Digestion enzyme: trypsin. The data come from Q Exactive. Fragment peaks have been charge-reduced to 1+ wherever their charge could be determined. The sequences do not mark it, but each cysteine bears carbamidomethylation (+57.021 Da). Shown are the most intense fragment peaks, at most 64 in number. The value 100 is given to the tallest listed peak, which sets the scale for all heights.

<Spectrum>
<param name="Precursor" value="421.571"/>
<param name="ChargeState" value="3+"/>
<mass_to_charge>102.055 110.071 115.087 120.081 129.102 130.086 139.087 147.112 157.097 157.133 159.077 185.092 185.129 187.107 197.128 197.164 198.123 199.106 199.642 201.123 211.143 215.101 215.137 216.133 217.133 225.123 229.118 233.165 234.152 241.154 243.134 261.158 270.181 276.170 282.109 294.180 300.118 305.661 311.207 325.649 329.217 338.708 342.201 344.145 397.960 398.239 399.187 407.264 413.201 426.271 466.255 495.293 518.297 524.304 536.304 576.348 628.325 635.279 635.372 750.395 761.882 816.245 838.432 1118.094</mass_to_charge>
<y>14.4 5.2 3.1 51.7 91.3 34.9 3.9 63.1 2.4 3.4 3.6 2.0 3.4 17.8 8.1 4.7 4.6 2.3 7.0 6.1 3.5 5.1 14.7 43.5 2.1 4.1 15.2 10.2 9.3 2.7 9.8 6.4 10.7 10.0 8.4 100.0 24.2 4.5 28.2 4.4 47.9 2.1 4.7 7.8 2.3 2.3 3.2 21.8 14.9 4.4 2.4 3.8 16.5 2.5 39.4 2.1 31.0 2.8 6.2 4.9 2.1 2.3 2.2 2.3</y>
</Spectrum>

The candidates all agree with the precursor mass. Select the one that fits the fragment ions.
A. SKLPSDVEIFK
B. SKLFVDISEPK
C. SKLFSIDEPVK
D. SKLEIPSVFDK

Choice A (SKLPSDVEIFK). Match counts for b and y ions: 10 for A, 4 for B, 4 for C and 3 for D.

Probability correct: 99%
Identified fragments:
294.180	y2
129.102	y1-H2O
147.112	y1
120.081	Imm-F
329.217	b3
216.133	b2
536.304	y4
130.086	y1-NH3
628.325	b6
311.207	b3-H2O
300.118	internal-PSD
407.264	y3
187.107	internal-DV-CO
518.297	y4-H2O
229.118	internal-VE
413.201	internal-LPSD
215.137	internal-EI-CO
102.055	Imm-E
233.165	internal-IF-CO
276.170	y2-H2O
243.134	internal-EI
282.109	internal-PSD-H2O
344.145	internal-DVE
261.158	internal-IF
635.372	y5
201.123	internal-VE-CO
215.101	internal-DV
750.395	y6
342.201	internal-VEI
198.123	b2-H2O
305.661	b6-H2O++
426.271	b4
225.123	internal-EI-H2O
495.293	b5-H2O
211.143	internal-LP
399.187	internal-PSDV
157.097	internal-PS-CO
199.106	b2-NH3
838.432	b8-H2O
185.092	internal-PS